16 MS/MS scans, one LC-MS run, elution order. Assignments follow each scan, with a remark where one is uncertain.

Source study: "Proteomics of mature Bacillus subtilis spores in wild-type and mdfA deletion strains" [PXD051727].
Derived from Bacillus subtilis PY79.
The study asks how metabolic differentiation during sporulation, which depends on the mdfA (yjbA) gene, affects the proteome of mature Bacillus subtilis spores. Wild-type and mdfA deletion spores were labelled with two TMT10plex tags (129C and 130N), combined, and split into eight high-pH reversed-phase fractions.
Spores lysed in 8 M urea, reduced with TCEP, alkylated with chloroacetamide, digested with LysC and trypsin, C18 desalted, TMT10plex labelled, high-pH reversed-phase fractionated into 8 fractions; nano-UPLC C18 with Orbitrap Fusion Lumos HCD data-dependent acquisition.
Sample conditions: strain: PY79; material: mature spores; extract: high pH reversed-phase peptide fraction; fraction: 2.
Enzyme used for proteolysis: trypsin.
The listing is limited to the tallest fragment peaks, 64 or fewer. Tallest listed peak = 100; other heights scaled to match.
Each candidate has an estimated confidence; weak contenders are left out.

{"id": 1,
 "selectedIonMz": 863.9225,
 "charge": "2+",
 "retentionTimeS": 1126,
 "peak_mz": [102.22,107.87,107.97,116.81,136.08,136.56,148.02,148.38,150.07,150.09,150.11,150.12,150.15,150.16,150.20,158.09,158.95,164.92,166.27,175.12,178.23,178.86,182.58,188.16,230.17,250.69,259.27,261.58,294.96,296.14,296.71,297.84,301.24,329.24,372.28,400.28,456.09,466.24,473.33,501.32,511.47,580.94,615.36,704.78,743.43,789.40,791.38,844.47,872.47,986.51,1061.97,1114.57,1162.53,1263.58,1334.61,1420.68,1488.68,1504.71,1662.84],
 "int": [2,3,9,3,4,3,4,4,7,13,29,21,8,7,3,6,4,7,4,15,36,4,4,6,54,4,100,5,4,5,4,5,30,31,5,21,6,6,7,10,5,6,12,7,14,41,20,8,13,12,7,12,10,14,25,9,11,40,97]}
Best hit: (tmt)-VATNQEGGQM(ox)QYR - confident, 99%
Modifications: a TMT 6/10/11-plex tag on the N-terminus and oxidation on M10
Elemental formula: C68[13C]4H116N21[15N]O25S
Calculated mass: 1725.8307 Da
Observed mass: 1725.830 Da
Stretches of unproven order: Q11-Y12
What each peak is: 175.12 is y1 | 466.24 is y3 | 329.24 is b1 | 400.28 is b2 | 501.32 is b3 | 615.36 is b4 | 743.43 is b5 | 872.47 is b6 | 986.51 is b8 | 1114.57 is b9 | 158.09 is y1-17 | 791.38 is y7-64 | 1162.53 is y10-64 | 1263.58 is y11-64 | 1334.61 is y12-64 | 301.24 is a1 | 372.28 is a2 | 473.33 is a3 | 844.47 is a6 | 136.08 is imm(Y) | 230.17 is cleaved tag

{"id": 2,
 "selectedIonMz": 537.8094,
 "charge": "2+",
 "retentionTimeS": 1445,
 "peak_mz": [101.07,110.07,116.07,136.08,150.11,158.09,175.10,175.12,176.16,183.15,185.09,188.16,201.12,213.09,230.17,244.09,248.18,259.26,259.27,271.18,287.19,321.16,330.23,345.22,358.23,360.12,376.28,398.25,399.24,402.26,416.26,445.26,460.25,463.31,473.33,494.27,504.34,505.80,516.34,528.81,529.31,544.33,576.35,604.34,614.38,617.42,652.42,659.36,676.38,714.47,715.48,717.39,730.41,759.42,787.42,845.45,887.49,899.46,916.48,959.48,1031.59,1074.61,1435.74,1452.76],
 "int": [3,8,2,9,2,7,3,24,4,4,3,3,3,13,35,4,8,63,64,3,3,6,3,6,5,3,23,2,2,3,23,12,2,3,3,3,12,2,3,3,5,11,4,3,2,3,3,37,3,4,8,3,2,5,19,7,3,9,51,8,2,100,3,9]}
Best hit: (tmt)-GASVDQIR - confident, 99%
Modifications: a TMT 6/10/11-plex tag on the N-terminus
Elemental formula: C42[13C]4H80N13[15N]O15
Calculated mass: 1073.6032 Da
Observed mass: 1073.604 Da
Stretches of unproven order: none
What each peak is: 175.12 is y1 | 416.26 is y3 | 717.39 is y6 | 287.19 is b1 | 358.23 is b2 | 445.26 is b3 | 544.33 is b4 | 659.36 is b5 | 787.42 is b6 | 158.09 is y1-17 | 271.18 is y2-17 | 398.25 is y3-18 | 399.24 is y3-17 | 330.23 is a2 | 516.34 is a4 | 759.42 is a6 | 1074.61 is parent | 101.07 is imm(Q) | 230.17 is cleaved tag

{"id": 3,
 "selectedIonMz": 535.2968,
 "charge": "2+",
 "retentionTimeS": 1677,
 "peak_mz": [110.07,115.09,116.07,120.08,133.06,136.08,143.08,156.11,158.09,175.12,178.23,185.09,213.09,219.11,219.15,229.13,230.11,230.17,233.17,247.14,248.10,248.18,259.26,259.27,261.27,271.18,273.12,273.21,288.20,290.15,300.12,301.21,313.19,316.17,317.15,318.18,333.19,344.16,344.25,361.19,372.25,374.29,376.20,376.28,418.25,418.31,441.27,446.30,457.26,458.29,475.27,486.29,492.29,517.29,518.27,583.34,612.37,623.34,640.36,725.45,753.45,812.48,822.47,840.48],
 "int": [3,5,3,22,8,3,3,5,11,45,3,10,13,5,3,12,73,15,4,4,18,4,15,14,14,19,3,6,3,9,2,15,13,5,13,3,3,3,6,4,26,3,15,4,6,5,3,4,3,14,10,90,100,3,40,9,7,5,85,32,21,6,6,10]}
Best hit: (tmt)-AANPGISPN - confident, 99%
Modifications: a TMT 6/10/11-plex tag on the N-terminus
Elemental formula: C43[13C]4H77N12[15N]O15
Calculated mass: 1068.5767 Da
Observed mass: 1068.579 Da
Stretches of unproven order: none
What each peak is: 133.06 is y1 | 230.11 is y2 | 317.15 is y3 | 301.21 is b1 | 372.25 is b2 | 486.29 is b3 | 583.34 is b4 | 640.36 is b5 | 753.45 is b6 | 840.48 is b7 | 213.09 is y2-17 | 300.12 is y3-17 | 623.34 is b5-17 | 822.47 is b7-18 | 273.21 is a1 | 344.25 is a2 | 458.29 is a3 | 612.37 is a5 | 725.45 is a6 | 812.48 is a7 | 185.09 is int SP | 230.17 is cleaved tag

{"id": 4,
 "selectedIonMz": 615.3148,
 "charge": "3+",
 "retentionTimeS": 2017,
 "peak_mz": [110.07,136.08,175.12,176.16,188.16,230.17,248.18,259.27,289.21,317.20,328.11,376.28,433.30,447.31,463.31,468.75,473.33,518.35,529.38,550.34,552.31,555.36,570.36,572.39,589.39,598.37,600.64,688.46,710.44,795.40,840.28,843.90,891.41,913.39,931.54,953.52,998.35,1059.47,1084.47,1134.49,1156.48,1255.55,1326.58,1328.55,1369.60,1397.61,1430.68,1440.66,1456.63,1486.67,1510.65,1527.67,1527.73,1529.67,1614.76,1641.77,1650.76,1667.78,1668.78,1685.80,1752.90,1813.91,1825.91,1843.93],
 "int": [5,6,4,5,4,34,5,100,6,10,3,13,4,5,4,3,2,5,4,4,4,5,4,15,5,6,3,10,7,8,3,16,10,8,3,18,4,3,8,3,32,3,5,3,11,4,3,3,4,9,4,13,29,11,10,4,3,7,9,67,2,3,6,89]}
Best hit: (tmt)-SPTC(cam)TDQDVAAAK(tmt) with a sodium ion in place of a proton (+21.982 Da); the site is not settled - probable, 90%
Observed mass: 1842.923 Da
What each peak is: 376.28 is y1 | 447.31 is y2 | 518.35 is y3 | 589.39 is y4 | 688.46 is y5 | 931.54 is y7 | 1430.68 is y11 | 1527.73 is y12 | 317.20 is b1 | 913.39 is b6 | 1156.48 is b8 | 1255.55 is b9 | 1326.58 is b10 | 1397.61 is b11 | 289.21 is a1 | 1843.93 is parent | 230.17 is cleaved tag

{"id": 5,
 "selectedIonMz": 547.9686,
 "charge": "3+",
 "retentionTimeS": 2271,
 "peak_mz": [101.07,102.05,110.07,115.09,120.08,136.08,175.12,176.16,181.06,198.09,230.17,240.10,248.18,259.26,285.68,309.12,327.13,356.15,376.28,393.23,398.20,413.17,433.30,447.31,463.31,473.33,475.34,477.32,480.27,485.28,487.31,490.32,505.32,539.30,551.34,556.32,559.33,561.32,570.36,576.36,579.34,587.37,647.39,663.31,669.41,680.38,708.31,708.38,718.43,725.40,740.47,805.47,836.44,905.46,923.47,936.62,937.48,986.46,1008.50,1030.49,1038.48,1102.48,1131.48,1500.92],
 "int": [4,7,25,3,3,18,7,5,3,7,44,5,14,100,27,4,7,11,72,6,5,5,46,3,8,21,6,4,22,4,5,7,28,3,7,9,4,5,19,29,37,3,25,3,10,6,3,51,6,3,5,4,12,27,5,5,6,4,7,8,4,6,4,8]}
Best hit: (tmt)-YSVEQSAAAEK(tmt) via the M+1 peak - confident, 99%
Modifications: a TMT 6/10/11-plex tag on the N-terminus and a TMT 6/10/11-plex tag on K11
Elemental formula: C66[13C]8H119N15[15N]2O24
Calculated mass: 1639.8823 Da
Observed mass: 1640.884 Da (M+1 peak)
Stretches of unproven order: none
What each peak is: 376.28 is y1 | 505.32 is y2 | 576.36 is y3 | 647.39 is y4 | 718.43 is y5 | 805.47 is y6 | 393.23 is b1 | 480.27 is b2 | 579.34 is b3 | 708.38 is b4 | 836.44 is b5 | 923.47 is b6 | 487.31 is y2-18 | 559.33 is y3-17 | 561.32 is b3-18 | 905.46 is b6-18 | 551.34 is a3 | 680.38 is a4 | 101.07 is imm(Q) | 102.05 is imm(E) | 136.08 is imm(Y) | 230.17 is cleaved tag

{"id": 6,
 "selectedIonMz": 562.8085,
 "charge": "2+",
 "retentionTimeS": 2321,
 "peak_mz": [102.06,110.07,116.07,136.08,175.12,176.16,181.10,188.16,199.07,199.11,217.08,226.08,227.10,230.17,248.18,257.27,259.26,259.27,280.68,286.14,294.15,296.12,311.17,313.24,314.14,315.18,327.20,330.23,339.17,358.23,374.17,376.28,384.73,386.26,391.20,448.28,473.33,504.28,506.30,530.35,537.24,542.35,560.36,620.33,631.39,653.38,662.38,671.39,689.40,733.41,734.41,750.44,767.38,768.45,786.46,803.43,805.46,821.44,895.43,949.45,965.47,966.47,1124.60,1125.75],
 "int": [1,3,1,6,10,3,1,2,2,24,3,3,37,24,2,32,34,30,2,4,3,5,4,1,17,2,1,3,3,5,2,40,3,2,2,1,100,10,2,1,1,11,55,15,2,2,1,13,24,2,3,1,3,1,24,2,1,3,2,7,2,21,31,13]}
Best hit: (tmt)-QFDISER via the M+1 peak - possible, 40%
Observed mass: 1123.602 Da (M+1 peak)
What each peak is: 175.12 is y1 | 391.20 is y3 | 504.28 is y4 | 358.23 is b1 | 620.33 is b3 | 733.41 is b4 | 374.17 is y3-17 | 330.23 is a1 | 102.06 is imm(E) | 230.17 is cleaved tag | 734.41 is b4 isotope

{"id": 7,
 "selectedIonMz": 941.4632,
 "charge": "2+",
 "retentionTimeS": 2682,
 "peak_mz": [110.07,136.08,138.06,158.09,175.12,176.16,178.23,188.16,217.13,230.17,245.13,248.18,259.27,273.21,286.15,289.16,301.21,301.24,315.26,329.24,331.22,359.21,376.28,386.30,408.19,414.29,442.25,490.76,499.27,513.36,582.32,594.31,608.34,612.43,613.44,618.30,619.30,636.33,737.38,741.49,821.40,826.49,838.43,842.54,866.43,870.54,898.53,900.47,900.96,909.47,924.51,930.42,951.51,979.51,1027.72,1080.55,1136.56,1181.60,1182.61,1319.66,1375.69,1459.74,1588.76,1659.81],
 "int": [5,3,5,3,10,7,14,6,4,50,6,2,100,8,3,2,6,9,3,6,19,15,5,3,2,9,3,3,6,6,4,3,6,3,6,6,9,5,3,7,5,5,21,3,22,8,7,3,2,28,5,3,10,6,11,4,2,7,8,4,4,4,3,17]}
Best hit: (tmt)-EM(ox)GHTELPFYQQR via the M+1 peak - confident, 99%
Modifications: a TMT 6/10/11-plex tag on the N-terminus and oxidation on M2
Elemental formula: C80[13C]4H126N21[15N]O25S
Calculated mass: 1879.9090 Da
Observed mass: 1880.912 Da (M+1 peak)
Stretches of unproven order: G3-H4, P8-F9, Y10-Q12
What each peak is: 175.12 is y1 | 594.31 is y4 | 838.43 is y6 | 951.51 is y7 | 1080.55 is y8 | 1181.60 is y9 | 1375.69 is y11 | 359.21 is b1 | 930.42 is b6 | 158.09 is y1-17 | 286.15 is y2-17 | 821.40 is y6-17 | 442.25 is b2-64 | 499.27 is b3-64 | 636.33 is b4-64 | 737.38 is b5-64 | 979.51 is b7-64 | 331.22 is a1 | 408.19 is int PFY | 110.07 is imm(H) | 136.08 is imm(Y) | 230.17 is cleaved tag | 1182.61 is y9 isotope

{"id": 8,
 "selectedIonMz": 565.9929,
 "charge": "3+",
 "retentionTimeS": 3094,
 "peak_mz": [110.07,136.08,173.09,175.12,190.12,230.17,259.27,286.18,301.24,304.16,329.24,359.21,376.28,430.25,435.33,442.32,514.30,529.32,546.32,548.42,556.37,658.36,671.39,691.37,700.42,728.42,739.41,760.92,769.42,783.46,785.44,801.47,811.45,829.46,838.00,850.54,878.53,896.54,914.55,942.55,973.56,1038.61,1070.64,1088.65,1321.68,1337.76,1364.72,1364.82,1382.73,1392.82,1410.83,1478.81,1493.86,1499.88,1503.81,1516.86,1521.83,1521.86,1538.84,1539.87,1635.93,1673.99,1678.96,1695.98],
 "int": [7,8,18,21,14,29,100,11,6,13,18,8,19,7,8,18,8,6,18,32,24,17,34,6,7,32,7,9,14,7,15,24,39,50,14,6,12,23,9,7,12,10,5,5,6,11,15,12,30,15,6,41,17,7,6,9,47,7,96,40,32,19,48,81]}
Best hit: (tmt)-EAVEILK(tmt)EER plus a sodium ion in place of a proton (+21.982 Da), site not determined - possible, 40%
Observed mass: 1694.957 Da
What each peak is: 175.12 is y1 | 304.16 is y2 | 1038.61 is y6 | 1337.76 is y9 | 359.21 is b1 | 430.25 is b2 | 529.32 is b3 | 658.36 is b4 | 1392.82 is b8 | 1521.86 is b9 | 1364.82 is a8 | 1493.86 is a9 | 1695.98 is parent | 230.17 is cleaved tag

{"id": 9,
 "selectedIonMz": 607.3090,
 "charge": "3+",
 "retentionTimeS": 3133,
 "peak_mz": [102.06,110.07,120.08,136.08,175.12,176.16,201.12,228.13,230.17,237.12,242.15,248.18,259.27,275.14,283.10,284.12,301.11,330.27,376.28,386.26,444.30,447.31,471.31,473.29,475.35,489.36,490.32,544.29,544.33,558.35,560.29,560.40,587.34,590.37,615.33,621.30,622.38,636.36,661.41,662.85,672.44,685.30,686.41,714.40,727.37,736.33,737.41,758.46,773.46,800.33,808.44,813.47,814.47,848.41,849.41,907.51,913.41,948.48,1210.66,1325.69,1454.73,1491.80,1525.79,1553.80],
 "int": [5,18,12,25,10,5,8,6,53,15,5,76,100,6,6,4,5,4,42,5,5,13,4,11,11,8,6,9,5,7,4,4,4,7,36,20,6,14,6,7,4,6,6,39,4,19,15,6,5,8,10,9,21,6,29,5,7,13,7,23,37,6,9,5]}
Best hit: TYK(tmt)DAVIDFM(ox)SER - probable, 85%
Modifications: a TMT 6/10/11-plex tag on K3 and oxidation on M10
Elemental formula: C77[13C]4H127N18[15N]O26S
Calculated mass: 1818.9025 Da
Observed mass: 1818.905 Da
Stretches of unproven order: T1-K3, F9-E12
What each peak is: 175.12 is y1 | 685.30 is y5 | 800.33 is y6 | 913.41 is y7 | 622.38 is b3 | 737.41 is b4 | 808.44 is b5 | 907.51 is b6 | 621.30 is y5-64 | 736.33 is y6-64 | 849.41 is y7-64 | 948.48 is y8-64 | 1491.80 is y11-64 | 237.12 is a2 | 102.06 is imm(E) | 120.08 is imm(F) | 136.08 is imm(Y) | 230.17 is cleaved tag

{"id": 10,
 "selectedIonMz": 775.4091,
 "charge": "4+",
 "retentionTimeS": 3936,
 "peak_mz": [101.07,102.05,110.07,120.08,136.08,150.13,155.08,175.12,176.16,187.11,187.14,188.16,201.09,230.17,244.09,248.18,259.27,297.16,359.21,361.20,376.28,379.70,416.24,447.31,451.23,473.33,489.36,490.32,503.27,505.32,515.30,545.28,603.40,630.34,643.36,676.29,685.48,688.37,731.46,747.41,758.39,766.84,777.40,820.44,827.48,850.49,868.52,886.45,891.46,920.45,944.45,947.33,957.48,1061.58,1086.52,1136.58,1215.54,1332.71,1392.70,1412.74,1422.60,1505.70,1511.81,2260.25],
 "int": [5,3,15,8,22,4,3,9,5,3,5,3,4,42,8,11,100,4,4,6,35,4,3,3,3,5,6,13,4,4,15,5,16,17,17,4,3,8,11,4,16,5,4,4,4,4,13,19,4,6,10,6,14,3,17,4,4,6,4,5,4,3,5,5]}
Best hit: (tmt)-EGVQDQAEVSVTIVSNDDIHQINK(tmt) via the M+2 peak - confident, 98%
Modifications: a TMT 6/10/11-plex tag on the N-terminus and a TMT 6/10/11-plex tag on K24
Elemental formula: C126[13C]8H220N34[15N]2O47
Calculated mass: 3095.6141 Da
Observed mass: 3097.607 Da (M+2 peak)
Stretches of unproven order: V9-I13, S15-I19
What each peak is: 376.28 is y1 | 490.32 is y2 | 603.40 is y3 | 731.46 is y4 | 868.52 is y5 | 1412.74 is y10 | 1511.81 is y11 | 359.21 is b1 | 416.24 is b2 | 515.30 is b3 | 643.36 is b4 | 758.39 is b5 | 886.45 is b6 | 957.48 is b7 | 1086.52 is b8 | 101.07 is imm(Q) | 102.05 is imm(E) | 110.07 is imm(H) | 230.17 is cleaved tag

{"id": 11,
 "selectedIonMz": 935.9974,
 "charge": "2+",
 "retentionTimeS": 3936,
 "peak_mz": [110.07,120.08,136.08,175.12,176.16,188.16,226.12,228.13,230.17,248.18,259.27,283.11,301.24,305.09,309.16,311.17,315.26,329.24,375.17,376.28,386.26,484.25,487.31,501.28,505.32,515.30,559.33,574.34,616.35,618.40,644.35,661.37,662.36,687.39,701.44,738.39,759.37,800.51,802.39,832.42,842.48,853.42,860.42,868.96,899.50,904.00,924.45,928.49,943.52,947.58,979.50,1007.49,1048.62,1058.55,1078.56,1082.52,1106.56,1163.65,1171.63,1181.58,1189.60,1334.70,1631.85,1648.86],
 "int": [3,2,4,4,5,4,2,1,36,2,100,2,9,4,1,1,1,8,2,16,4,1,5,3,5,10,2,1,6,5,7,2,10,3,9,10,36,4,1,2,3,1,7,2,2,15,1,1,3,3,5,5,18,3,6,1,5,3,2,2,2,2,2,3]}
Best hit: (tmt)-VGEEN(deam)TFVM(ox)LEK(tmt) - confident, 99%
Modifications: a TMT 6/10/11-plex tag on the N-terminus, deamidation on N5, oxidation on M9 and a TMT 6/10/11-plex tag on K12
Elemental formula: C77[13C]8H137N15[15N]2O27S
Calculated mass: 1869.9800 Da
Observed mass: 1869.980 Da
Stretches of unproven order: none
What each peak is: 376.28 is y1 | 505.32 is y2 | 618.40 is y3 | 329.24 is b1 | 386.26 is b2 | 515.30 is b3 | 644.35 is b4 | 759.37 is b5 | 860.42 is b6 | 1007.49 is b7 | 1106.56 is b8 | 701.44 is y4-64 | 800.51 is y5-64 | 947.58 is y6-64 | 1048.62 is y7-64 | 1163.65 is y8-64 | 1189.60 is b9-64 | 301.24 is a1 | 487.31 is a3 | 616.35 is a4 | 832.42 is a6 | 979.50 is a7 | 1078.56 is a8 | 904.00 is parent-64^2+ | 120.08 is imm(F) | 230.17 is cleaved tag

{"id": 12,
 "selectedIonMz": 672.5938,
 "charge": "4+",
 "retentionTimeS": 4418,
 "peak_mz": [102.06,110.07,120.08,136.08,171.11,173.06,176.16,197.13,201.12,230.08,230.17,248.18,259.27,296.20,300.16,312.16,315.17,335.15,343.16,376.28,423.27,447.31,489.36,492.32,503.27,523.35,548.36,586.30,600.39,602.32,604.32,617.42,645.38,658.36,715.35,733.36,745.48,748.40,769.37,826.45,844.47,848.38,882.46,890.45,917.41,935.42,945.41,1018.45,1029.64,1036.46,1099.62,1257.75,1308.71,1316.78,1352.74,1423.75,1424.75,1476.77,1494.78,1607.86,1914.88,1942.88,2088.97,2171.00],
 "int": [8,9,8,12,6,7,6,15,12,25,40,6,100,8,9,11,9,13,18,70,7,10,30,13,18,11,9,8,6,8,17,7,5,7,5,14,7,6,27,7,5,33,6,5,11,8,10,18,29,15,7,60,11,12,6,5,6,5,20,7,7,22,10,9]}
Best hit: (tmt)-SGETEDSTIADIAVATNAGQIK(tmt) plus a potassium ion in place of a proton (+37.956 Da), site not determined - possible, 40%
Observed mass: 2686.346 Da
What each peak is: 376.28 is y1 | 489.36 is y2 | 617.42 is y3 | 745.48 is y5 | 826.45 is y14^2+ | 503.27 is b3 | 604.32 is b4 | 733.36 is b5 | 848.38 is b6 | 935.42 is b7 | 1036.46 is b8 | 1942.88 is b17 | 600.39 is y3-17 | 586.30 is b4-18 | 715.35 is b5-18 | 917.41 is b7-18 | 1018.45 is b8-18 | 1914.88 is a17 | 102.06 is imm(E) | 230.17 is cleaved tag

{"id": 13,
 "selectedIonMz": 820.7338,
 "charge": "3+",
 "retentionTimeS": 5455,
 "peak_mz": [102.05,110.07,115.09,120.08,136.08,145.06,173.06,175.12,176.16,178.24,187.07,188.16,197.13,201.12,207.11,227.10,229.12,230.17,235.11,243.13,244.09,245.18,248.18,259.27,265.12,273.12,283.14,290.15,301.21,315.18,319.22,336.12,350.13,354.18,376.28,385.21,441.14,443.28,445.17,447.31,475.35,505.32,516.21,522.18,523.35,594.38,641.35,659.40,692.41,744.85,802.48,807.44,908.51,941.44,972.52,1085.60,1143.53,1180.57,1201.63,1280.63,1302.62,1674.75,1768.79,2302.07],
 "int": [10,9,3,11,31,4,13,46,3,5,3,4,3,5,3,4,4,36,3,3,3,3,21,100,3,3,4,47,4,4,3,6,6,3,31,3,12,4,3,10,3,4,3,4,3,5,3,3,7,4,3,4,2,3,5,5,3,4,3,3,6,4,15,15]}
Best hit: (tmt)-AAALTEADADLNMDDIVAYAR and a sodium ion in place of a proton (+21.982 Da), position not fixed by the fragments - possible, 40%
Observed mass: 2459.180 Da
What each peak is: 175.12 is y1 | 692.41 is y6 | 807.44 is y7 | 1280.63 is y11 | 744.85 is y13^2+ | 1674.75 is y15 | 301.21 is b1 | 443.28 is b3 | 972.52 is b8 | 1180.57 is b10 | 1768.79 is b15 | 102.05 is imm(E) | 136.08 is imm(Y) | 230.17 is cleaved tag

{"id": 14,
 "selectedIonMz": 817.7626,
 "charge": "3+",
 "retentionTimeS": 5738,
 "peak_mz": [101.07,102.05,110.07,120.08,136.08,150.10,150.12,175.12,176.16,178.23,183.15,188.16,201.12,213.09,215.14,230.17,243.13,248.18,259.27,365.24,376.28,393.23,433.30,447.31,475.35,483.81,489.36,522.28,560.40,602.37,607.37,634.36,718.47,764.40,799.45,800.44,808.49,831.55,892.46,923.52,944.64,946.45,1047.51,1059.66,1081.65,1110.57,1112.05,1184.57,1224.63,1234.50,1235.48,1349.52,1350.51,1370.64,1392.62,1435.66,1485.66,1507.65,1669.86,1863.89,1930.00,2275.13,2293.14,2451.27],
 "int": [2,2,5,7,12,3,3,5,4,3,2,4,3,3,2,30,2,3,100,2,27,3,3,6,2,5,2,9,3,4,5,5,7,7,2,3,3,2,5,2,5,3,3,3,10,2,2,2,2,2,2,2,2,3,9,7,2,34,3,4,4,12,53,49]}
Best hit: (tmt)-YELEQYEADDIIGTLAK(tmt), carrying a sodium ion in place of a proton (+21.982 Da) at an undetermined site - probable, 90%
Observed mass: 2450.266 Da
What each peak is: 376.28 is y1 | 447.31 is y2 | 560.40 is y3 | 718.47 is y5 | 831.55 is y6 | 944.64 is y7 | 1059.66 is y8 | 634.36 is y10^2+ | 1930.00 is y15 | 393.23 is b1 | 522.28 is b2 | 764.40 is b4 | 892.46 is b5 | 1184.57 is b7 | 1392.62 is b9 | 1507.65 is b10 | 1669.86 is y13-18 | 365.24 is a1 | 607.37 is a3 | 2451.27 is parent | 101.07 is imm(Q) | 102.05 is imm(E) | 136.08 is imm(Y) | 230.17 is cleaved tag

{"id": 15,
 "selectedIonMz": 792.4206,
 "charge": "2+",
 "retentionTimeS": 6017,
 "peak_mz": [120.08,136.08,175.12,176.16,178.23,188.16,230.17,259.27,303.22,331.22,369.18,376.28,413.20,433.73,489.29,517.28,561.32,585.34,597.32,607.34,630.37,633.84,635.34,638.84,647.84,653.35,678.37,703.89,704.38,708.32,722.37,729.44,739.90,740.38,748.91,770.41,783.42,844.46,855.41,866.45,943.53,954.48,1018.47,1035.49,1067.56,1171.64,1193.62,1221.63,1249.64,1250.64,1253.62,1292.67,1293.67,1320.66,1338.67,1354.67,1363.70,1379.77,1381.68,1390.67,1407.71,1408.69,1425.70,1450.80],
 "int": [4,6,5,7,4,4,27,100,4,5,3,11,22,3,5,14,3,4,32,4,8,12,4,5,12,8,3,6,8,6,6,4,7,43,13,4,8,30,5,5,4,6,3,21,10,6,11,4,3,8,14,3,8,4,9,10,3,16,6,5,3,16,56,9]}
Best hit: (tmt)-TGEIVDVIDTIAS with a sodium ion in place of a proton (+21.982 Da) (unlocalised) - probable, 90%
Observed mass: 1582.827 Da
What each peak is: 740.38 is y7 | 855.41 is y8 | 954.48 is y9 | 1067.56 is y10 | 1253.62 is y12 | 331.22 is b1 | 517.28 is b3 | 630.37 is b4 | 729.44 is b5 | 844.46 is b6 | 943.53 is b7 | 1193.62 is b9 | 722.37 is y7-18 | 303.22 is a1 | 489.29 is a3 | 783.42 is parent-18^2+ | 230.17 is cleaved tag

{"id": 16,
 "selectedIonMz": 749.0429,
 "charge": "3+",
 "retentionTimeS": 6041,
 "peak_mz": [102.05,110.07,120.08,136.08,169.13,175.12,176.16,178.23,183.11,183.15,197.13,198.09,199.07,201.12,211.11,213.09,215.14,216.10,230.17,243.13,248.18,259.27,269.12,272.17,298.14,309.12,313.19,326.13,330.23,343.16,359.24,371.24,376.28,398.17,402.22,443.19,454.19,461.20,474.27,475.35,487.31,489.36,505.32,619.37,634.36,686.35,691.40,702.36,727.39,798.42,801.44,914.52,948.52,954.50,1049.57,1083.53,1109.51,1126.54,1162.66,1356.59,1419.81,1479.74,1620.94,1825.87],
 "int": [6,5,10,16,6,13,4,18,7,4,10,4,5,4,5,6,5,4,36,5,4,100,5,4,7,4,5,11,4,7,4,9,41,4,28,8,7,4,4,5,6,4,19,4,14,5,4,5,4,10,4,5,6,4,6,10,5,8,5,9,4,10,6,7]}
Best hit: (tmt)-GDPIADLYEDIAAEEK(tmt) with a potassium ion in place of a proton (+37.956 Da); the site is not settled - possible, 40%
Observed mass: 2244.107 Da
What each peak is: 376.28 is y1 | 505.32 is y2 | 634.36 is y3 | 402.22 is b2 | 798.42 is b6 | 1356.59 is b10 | 487.31 is y2-18 | 1825.87 is y14-18 | 102.05 is imm(E) | 136.08 is imm(Y) | 230.17 is cleaved tag